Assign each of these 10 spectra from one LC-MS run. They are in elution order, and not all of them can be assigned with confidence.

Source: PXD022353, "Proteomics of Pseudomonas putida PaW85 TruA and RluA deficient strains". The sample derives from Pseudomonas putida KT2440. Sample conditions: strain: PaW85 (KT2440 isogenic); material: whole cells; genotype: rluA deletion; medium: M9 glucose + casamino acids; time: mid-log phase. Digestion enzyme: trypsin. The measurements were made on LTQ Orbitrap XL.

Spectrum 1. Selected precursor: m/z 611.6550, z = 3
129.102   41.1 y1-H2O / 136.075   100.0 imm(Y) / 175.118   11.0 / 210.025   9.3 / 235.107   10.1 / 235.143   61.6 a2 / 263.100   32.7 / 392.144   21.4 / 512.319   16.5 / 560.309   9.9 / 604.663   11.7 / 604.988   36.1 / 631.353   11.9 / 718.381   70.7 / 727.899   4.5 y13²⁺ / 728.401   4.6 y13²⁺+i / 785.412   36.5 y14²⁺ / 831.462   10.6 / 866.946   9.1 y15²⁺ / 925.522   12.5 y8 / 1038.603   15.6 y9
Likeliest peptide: VYDSDTILSLSHTPRK at M+1
Match confidence: fairly high, 90%

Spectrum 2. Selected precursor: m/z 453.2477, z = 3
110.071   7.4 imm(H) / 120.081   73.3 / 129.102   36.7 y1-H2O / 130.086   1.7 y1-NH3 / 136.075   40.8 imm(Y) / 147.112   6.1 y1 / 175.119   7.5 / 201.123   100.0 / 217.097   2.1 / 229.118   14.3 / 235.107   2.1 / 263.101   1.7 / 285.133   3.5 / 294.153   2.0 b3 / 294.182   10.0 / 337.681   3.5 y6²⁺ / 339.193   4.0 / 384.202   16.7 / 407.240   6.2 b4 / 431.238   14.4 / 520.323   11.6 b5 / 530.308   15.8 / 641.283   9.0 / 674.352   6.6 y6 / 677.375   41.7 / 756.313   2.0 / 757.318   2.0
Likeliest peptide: GHVLLYPEGMIK at M+1
Match confidence: medium, 75%

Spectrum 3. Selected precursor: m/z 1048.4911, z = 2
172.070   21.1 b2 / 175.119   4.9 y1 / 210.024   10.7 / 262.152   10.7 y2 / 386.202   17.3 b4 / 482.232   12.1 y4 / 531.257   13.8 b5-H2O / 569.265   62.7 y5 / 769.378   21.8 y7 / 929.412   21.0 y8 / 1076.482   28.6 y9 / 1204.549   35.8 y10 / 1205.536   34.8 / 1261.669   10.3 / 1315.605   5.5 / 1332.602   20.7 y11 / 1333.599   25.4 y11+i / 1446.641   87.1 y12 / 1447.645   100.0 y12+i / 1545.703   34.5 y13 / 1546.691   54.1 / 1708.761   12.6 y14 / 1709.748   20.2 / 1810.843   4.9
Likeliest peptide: GNITYVNQQFC(+57.02)SISGYSR at M+2
Match confidence: high, 99%

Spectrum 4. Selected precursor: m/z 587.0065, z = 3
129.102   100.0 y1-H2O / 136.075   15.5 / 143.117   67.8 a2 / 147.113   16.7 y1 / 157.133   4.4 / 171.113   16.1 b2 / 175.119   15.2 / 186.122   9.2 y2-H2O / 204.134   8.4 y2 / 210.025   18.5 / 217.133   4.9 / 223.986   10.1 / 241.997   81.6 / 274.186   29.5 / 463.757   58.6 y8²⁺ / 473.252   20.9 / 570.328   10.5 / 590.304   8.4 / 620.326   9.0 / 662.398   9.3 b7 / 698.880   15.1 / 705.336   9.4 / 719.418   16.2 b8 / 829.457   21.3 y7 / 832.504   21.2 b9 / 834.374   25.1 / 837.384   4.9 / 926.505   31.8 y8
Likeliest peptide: GIALVHAGIPPQWTLGK at M+1
Match confidence: fairly high, 90%

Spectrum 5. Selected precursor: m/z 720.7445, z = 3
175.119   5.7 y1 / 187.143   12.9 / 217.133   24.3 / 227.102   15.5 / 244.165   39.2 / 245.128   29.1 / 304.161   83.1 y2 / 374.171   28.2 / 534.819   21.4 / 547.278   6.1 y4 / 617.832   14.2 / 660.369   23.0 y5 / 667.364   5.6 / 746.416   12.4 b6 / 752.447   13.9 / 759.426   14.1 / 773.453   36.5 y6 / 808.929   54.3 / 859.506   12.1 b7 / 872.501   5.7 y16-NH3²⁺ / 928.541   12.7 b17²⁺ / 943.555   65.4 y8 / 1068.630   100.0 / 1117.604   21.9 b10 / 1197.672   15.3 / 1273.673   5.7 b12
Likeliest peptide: IRELSFLNSGVGILLKDER at M+1
Match confidence: high, 99%

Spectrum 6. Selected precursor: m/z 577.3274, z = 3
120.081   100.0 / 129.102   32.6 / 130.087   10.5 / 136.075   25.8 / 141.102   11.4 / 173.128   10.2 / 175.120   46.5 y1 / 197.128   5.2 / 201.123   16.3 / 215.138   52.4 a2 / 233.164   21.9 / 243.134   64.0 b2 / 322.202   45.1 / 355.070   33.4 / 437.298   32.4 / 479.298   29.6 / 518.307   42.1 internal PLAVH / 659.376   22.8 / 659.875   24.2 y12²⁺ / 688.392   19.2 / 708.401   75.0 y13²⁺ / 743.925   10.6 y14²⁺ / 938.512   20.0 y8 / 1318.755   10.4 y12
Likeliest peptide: LEAPPLAVHLIAEAER at M+1
Match confidence: fairly high, 90%

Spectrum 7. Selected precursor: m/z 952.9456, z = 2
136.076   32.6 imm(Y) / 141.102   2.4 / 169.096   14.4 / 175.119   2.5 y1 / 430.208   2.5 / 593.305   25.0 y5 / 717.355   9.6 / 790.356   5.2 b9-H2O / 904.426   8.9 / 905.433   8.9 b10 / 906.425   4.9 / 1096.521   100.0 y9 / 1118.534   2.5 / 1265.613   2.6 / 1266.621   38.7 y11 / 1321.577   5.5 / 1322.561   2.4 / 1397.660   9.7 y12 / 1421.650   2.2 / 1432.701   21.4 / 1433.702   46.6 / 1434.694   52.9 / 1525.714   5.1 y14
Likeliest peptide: GSYAGAMGLPQFMPSSFR at M+1
Match confidence: fairly high, 90%

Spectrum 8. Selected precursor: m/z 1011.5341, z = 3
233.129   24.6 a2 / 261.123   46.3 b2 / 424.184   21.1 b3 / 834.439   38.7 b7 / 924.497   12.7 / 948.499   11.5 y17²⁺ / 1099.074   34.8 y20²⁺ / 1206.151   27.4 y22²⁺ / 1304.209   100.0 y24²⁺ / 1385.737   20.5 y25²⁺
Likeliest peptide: YPYPVTLSTLIDGNSPQLIREPQATTR at M+2
Match confidence: low, 60%

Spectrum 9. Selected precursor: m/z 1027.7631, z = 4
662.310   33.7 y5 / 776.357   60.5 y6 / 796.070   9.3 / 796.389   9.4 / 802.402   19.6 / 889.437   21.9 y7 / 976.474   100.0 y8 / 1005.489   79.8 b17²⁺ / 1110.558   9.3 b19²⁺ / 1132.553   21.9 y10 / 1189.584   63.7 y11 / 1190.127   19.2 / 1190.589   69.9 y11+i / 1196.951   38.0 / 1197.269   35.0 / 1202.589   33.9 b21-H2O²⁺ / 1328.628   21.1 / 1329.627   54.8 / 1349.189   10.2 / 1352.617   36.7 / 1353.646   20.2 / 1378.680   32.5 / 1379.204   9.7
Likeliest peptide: ELAEQVHNNVREYAENLPLTTYAVYGGVSINPQMMR at M+1
Match confidence: fairly high, 85%

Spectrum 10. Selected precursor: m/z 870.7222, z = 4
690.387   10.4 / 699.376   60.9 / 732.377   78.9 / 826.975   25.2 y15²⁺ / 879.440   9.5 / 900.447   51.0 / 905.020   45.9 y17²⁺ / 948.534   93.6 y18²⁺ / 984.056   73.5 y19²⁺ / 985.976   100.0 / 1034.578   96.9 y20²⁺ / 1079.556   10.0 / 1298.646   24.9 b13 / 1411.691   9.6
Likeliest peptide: LFGSIGTHDIADALTASGVEVAKAEVRLPNGTIR at M+1
Match confidence: low, 60%